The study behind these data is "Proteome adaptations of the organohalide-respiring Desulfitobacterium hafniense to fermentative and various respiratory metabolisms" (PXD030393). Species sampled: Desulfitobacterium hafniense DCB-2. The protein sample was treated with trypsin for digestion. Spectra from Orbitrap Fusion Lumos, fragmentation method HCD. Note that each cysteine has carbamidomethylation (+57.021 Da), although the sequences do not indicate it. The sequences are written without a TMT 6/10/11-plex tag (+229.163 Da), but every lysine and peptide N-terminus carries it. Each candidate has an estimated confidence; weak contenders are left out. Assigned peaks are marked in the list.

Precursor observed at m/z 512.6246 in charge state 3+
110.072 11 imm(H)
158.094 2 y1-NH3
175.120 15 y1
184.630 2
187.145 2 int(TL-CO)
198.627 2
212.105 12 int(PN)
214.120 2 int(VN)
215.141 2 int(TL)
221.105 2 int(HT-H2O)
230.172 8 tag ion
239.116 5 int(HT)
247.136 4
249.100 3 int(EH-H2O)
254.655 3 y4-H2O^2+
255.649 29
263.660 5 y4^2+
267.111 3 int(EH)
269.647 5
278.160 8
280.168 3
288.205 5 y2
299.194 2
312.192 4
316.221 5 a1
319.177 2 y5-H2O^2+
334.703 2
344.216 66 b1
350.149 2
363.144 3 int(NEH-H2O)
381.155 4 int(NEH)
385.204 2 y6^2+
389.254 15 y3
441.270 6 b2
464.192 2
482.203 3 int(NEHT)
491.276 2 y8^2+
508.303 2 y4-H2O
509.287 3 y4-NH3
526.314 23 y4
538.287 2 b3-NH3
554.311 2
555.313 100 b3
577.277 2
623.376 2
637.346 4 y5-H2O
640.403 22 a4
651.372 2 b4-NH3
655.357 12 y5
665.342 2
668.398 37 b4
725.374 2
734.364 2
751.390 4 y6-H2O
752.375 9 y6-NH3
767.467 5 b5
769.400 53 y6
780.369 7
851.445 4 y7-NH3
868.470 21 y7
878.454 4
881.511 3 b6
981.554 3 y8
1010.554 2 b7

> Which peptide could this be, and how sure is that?
NPNIVNEHTLR, very strong, 99%

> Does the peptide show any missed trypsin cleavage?
There are none.

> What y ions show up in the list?
y1, y2, y3, y4, y5, y6, y7 and y8.

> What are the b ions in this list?
b1, b2, b3, b4, b5, b6 and b7.

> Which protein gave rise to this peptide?
Site-specific DNA-methyltransferase (adenine-specific) (Dhaf_0179, B8FZG4), residues 145 to 155.